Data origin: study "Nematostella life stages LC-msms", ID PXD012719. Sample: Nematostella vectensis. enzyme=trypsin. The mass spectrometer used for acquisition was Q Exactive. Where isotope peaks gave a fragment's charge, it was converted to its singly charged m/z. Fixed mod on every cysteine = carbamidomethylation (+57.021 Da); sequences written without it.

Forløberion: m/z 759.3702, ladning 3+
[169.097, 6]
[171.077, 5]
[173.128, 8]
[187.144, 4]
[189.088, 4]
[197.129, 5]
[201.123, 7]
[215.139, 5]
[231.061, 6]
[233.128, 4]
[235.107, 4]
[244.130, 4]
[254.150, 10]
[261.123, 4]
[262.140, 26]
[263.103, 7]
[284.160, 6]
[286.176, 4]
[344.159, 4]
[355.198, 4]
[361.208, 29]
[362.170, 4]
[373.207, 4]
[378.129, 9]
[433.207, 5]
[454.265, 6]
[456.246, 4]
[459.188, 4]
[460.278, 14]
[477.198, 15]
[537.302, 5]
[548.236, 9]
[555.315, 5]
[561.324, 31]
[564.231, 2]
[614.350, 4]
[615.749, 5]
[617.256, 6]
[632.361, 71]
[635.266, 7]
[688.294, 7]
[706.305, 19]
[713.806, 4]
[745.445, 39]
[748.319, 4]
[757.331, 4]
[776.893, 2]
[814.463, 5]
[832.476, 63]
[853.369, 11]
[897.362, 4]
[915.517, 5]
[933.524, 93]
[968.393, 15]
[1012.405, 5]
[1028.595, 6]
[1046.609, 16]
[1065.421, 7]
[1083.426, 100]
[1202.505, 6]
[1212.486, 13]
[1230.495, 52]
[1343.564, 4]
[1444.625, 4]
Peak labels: y2+ +DK = 262.14 | y3+ +V = 361.21 | y4+ +V = 460.28 | y5+ +T = 561.32 | y6+ +A = 632.36 | y7+ +L = 745.45 | y8+ +S = 832.48 | y9+ +T = 933.52 | y10+ +L = 1046.61 | b2+ +AP = 169.10 | b4+ +YT = 433.21 | b5+ +D = 548.24 | b6+ +S = 635.27 | b7+ +A = 706.31 | b8+ +F = 853.37 | b9+ +D = 968.39 | b10+ +D = 1083.43 | b11+ +F = 1230.50 | b13+ +LT = 1444.63 | y2-H2O+ = 244.13 | y6-H2O+ = 614.35 | y8-H2O+ = 814.46 | y9-H2O+ = 915.52 | y10-H2O+ = 1028.60 | y14-H2O++ = 776.89 | b6-H2O+ = 617.26 | b7-H2O+ = 688.29 | b10-H2O+ = 1065.42 | b11-H2O+ = 1212.49 | a11+ = 1202.51 | internal-TS-H2O = 171.08 | internal-SL-CO = 173.13 | internal-LT-CO = 187.14 | internal-TS = 189.09 | internal-LT-H2O = 197.13 | internal-SL = 201.12 | internal-LT = 215.14 | internal-DD = 231.06 | internal-PY-CO = 233.13 | internal-FD-CO = 235.11 | internal-PY = 261.12 | internal-FD = 263.10 | internal-LAT = 286.18 | internal-PYT-H2O = 344.16 | internal-PYT = 362.17 | internal-TSLA = 373.21 | internal-FDD = 378.13 | internal-PYTD = 477.20 | internal-PYTDS = 564.23
Proposed sequence: APYTDSAFDDFLTSLATVVDK (0.99)
Mods: none | Molecular formula: C103H154N22O36 | Calculated monoisotopic mass: 2275.0896 Da | Precursor mass error: -0.4 ppm | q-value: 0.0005